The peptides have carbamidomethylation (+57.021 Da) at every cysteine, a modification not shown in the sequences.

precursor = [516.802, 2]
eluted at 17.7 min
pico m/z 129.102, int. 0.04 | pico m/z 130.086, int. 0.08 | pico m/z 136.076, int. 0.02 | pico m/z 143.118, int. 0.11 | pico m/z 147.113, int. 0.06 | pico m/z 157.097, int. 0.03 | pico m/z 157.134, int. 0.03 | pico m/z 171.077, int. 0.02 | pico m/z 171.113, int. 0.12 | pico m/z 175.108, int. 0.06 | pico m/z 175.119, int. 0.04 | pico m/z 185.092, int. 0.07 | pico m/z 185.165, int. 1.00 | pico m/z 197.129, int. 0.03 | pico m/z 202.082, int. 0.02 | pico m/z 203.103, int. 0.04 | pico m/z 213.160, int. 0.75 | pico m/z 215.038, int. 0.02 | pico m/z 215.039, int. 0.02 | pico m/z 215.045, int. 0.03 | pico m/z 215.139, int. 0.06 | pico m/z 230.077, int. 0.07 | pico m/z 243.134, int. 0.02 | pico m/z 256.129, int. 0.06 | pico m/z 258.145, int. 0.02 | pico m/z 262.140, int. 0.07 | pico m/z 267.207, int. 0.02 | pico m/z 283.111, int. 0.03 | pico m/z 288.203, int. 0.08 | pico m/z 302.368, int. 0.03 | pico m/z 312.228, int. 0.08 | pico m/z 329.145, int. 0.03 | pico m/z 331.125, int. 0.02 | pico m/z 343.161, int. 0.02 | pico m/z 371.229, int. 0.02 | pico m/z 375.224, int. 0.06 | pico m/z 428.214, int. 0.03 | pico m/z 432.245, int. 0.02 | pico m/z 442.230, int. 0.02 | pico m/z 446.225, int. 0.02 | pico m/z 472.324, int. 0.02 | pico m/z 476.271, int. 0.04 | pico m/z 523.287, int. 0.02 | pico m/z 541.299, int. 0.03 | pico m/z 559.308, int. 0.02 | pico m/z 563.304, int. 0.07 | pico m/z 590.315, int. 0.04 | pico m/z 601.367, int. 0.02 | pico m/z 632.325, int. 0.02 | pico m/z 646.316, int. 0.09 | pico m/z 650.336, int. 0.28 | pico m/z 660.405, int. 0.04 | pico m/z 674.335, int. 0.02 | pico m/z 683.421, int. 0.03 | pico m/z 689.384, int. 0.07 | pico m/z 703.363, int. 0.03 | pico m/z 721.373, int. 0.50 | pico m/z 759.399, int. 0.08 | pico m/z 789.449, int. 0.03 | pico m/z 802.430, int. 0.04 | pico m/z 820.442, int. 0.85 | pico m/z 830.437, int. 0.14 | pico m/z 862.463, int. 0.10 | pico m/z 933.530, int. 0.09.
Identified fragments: 147.113 (y1 +K), 262.140 (y2 +D), 375.224 (y3 +I), 476.271 (y4 +T), 563.304 (y5 +S), 650.336 (y6 +S), 721.373 (y7 +A), 820.442 (y8 +V), 933.530 (y9 +L), 213.160 (b2 +VL), 312.228 (b3 +V), 129.102 (y1-H2O), 130.086 (y1-NH3), 632.325 (y6-H2O), 703.363 (y7-H2O), 802.430 (y8-H2O), 185.165 (a2), 143.118 (int(VA-CO)), 171.113 (int(VA)), 197.129 (int(TI-H2O)), 215.139 (int(TI)), 258.145 (int(VAS)), 371.229 (int(LVAS))
Top hit: VLVASSTIDK
Certainty: 0.99
Molecular formula: C45H81N11O16
Intensity explained: 73%
Cleavages seen: 9 of 9
Protein match: Large ribosomal subunit protein uL18 (rplR, Q5ZYM7)
Location: 49-58
Taxon: Legionella pneumophila

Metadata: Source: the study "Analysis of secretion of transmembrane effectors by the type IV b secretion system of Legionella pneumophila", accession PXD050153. Sample from Legionella pneumophila. Proteolysis: trypsin. Instrument used: Q Exactive. Fragmentation used: HCD.